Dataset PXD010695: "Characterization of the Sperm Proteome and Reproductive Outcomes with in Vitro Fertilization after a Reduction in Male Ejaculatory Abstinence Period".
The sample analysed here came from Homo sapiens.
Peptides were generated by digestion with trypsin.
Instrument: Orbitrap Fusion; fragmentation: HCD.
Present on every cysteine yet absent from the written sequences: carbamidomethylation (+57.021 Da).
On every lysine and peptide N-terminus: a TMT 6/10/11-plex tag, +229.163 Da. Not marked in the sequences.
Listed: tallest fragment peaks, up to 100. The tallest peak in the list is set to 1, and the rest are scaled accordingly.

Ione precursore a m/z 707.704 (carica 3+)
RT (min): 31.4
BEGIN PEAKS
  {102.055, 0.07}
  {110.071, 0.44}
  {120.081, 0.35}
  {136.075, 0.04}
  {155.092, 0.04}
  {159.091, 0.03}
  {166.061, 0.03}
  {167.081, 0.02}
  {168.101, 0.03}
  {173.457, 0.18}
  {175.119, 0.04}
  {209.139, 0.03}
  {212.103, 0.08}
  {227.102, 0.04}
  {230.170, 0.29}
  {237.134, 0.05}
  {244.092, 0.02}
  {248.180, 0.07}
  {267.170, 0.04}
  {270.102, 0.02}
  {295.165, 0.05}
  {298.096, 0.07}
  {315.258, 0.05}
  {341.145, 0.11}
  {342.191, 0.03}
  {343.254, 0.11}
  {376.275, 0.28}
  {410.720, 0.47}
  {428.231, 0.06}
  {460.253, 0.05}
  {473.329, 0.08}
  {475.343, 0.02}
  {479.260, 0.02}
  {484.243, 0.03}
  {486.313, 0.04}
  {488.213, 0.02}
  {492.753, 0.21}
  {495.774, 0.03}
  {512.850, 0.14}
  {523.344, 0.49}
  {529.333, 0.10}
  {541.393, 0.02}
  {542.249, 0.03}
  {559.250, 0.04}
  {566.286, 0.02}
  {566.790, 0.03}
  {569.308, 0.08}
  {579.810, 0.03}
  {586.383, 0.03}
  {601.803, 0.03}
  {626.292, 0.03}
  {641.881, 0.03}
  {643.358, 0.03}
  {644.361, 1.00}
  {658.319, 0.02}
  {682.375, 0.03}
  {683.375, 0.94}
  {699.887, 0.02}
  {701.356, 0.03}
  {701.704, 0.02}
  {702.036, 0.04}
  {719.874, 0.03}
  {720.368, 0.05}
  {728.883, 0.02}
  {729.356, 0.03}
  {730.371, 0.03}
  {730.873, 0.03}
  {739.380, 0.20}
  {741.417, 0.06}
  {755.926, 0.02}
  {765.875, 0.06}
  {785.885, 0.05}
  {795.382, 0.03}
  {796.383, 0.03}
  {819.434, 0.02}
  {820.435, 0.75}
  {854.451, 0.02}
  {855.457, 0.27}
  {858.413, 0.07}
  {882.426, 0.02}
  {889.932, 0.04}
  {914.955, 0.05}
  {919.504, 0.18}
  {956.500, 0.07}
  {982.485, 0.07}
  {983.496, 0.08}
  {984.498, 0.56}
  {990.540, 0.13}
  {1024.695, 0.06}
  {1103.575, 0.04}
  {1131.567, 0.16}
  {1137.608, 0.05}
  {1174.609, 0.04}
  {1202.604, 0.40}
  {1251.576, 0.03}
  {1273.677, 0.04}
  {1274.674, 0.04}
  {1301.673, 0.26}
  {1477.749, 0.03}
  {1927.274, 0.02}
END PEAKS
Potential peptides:
* LWDPNEFAVHCFK (secure)
Molecular formula: C94[13C]8H147N21[15N]2O24S
Bond coverage: 12 of 12
Protein match: Protein EFR3 homolog A (EFR3A, Q14156)
Measured neutral mass: 2120.090 Da
Order not shown by the fragments: none
Marked peaks:
376.275: y(1) +K
523.344: y(2) +F
683.375: y(3) +C
342.191: y(3) 2+
820.435: y(4) +H
410.720: y(4) 2+
919.504: y(5) +V
460.253: y(5) 2+
990.540: y(6) +A
495.774: y(6) 2+
1137.608: y(7) +F
569.308: y(7) 2+
1477.749: y(10) +PNE
739.380: y(10) 2+
889.932: y(12) 2+ +WD
343.254: b(1) +L
529.333: b(2) +W
644.361: b(3) +D
741.417: b(4) +P
855.457: b(5) +N
984.498: b(6) +E
1131.567: b(7) +F
1202.604: b(8) +A
1301.673: b(9) +V
719.874: b(10) 2+ +H
730.371: y(10)-H2O 2+
315.258: a(1)
956.500: a(6)
1103.575: a(7)
1174.609: a(8)
1273.677: a(9)
701.704: p-H2O 3+
702.036: p-NH3 3+
209.139: int VH-CO
212.103: int PN
237.134: int VH
244.092: int NE
270.102: int HC-CO
298.096: int HC
341.145: int PNE
488.213: int PNEF
559.250: int PNEFA
658.319: int PNEFAV
102.055: imm(E)
110.071: imm(H)
120.081: imm(F)
159.091: imm(W)
230.170: intact tag
730.873: y(10)-H2O 2+ 13C
1274.674: a(9) 13C